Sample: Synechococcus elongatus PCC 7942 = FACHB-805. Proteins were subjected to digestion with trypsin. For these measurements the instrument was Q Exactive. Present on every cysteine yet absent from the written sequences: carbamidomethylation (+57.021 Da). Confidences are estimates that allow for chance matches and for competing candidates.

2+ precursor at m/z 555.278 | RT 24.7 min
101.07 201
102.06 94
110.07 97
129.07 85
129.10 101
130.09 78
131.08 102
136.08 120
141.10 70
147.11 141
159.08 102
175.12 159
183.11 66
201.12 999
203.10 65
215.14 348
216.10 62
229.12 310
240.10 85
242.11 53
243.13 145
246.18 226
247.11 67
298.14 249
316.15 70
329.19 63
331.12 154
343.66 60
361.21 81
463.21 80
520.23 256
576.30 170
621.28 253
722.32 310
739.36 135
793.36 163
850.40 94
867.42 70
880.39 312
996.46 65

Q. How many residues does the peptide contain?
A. Peptide length = 9 residues.

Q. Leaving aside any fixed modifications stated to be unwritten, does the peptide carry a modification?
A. The answer is no.

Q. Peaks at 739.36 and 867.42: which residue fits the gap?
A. The gap comes to 128.06. The residue that fits is glutamine (Q), residue mass 128.06.

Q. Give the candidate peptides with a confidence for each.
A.
1) IEQYSQDVK [0.99]

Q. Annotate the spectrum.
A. [(215.14, "a2"), (246.18, "y2"), (101.07, "immonium Q"), (576.30, "y5"), (331.12, "internal SQD"), (243.13, "b2"), (147.11, "y1"), (739.36, "y6"), (136.08, "immonium Y"), (129.10, "y1-H2O"), (850.40, "y7-NH3"), (102.06, "immonium E"), (361.21, "y3"), (130.09, "y1-NH3"), (867.42, "y7"), (996.46, "y8")]

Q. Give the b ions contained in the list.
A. b2.

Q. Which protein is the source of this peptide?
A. ATP synthase subunit alpha (atpA, Q31RF1), residues 17 to 25; the same sequence is also encoded elsewhere (other genes: 1).

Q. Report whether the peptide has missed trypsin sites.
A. No.